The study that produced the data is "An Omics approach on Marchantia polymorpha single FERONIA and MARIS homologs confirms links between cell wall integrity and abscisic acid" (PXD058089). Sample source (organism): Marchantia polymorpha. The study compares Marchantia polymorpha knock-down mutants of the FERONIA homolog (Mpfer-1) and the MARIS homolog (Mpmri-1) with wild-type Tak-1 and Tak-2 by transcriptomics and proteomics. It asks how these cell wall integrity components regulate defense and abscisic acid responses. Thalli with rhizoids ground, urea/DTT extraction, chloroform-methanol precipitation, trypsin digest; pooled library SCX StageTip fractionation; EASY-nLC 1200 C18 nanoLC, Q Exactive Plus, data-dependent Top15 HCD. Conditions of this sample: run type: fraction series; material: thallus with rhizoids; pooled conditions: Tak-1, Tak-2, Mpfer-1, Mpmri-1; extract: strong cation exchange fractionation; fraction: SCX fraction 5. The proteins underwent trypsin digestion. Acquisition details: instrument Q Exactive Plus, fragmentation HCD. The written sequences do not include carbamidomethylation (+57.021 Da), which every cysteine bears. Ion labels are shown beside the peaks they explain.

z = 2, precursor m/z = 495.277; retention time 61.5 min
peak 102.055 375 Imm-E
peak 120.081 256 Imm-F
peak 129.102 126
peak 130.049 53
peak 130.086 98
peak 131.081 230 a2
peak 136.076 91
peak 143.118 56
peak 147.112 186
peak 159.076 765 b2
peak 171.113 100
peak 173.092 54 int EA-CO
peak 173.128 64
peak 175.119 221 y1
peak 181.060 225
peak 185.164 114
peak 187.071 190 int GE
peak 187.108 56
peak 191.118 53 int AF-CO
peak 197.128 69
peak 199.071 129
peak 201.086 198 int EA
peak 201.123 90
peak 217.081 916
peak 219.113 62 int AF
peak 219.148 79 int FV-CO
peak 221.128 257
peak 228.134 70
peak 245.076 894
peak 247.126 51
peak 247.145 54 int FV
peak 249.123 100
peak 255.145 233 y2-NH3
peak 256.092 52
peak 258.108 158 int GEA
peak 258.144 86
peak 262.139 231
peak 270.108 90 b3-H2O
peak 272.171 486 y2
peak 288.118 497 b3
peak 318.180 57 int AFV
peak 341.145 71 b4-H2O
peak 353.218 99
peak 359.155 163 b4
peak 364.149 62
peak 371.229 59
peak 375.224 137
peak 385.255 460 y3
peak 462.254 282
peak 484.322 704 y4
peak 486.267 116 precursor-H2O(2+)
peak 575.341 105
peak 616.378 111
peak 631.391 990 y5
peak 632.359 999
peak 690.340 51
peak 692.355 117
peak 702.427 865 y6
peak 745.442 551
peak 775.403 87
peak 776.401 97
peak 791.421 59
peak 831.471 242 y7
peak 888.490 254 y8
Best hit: TGEAFVIPR
How sure: 99%
Could also be: none
Modifications: none; Chemical formula: C45H72N12O13; Calculated monoisotopic mass: 988.5342 Da; Matched intensity: 53%; Backbone bonds with an ion: 8 of 8; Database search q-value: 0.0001; Order not fixed by the main ion series: none